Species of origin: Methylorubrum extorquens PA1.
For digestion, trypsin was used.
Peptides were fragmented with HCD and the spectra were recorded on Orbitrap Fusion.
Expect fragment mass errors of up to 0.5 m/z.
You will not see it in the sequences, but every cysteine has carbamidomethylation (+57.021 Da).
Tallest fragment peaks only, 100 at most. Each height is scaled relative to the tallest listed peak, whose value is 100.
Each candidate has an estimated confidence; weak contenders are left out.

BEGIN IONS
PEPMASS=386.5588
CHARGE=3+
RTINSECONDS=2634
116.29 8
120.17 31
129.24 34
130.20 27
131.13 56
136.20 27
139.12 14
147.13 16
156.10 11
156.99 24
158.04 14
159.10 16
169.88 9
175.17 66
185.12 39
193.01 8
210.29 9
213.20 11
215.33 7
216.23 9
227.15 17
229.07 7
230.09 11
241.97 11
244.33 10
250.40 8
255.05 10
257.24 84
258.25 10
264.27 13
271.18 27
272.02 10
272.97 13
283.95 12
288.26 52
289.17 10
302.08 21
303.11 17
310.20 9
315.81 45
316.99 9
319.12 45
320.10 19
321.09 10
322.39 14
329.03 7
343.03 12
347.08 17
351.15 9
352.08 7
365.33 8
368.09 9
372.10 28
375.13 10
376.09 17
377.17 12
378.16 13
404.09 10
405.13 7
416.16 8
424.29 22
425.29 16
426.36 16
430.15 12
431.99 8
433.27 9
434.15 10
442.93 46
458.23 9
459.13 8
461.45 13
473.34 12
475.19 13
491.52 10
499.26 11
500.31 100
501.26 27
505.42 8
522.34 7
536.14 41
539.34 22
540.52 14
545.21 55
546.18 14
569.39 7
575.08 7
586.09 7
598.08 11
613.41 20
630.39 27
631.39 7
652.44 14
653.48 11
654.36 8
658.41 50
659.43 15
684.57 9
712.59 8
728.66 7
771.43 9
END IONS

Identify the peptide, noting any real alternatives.
SADRDLLVLR (confidence 0.99)

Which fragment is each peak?
500.31: y4 or y8 2+
175.17: y1
131.13: a2
545.21: b5
288.26: y2
658.41: b6
442.93: y7 2+
536.14: y9 2+
271.18: y2-NH3
613.41: y5
159.10: b2
659.43: b6 isotope
546.18: b5 isotope
430.15: b4
771.43: b7